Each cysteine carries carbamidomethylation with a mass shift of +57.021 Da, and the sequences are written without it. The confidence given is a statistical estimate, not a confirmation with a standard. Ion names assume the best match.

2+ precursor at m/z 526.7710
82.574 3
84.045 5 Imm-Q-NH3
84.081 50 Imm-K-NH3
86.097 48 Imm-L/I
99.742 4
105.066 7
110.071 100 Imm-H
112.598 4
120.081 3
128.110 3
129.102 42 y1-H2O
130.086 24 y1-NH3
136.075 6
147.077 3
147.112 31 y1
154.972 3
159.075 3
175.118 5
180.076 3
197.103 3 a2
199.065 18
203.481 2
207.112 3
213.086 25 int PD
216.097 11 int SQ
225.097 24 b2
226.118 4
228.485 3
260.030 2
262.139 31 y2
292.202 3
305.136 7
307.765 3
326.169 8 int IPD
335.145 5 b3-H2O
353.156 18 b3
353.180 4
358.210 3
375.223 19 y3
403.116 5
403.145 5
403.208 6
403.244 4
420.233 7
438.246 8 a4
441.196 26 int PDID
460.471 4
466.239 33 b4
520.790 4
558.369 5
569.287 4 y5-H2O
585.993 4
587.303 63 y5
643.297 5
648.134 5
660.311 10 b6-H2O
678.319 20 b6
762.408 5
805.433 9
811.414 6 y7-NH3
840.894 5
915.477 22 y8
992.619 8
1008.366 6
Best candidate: HSQIPDIDK (near certain)
Modifications: none; Elemental formula: C45H73N13O16; Calculated monoisotopic mass: 1051.5298 Da; Explained intensity: 77%; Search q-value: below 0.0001; Taxon: Schistosoma mansoni

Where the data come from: This one is from Schistosoma mansoni. Conditions of this sample: material: esophageal fragment of adult worm; time: adult, 45 days after mouse infection. Proteins were cut into peptides with trypsin. Mass spectrometer used: Q Exactive HF.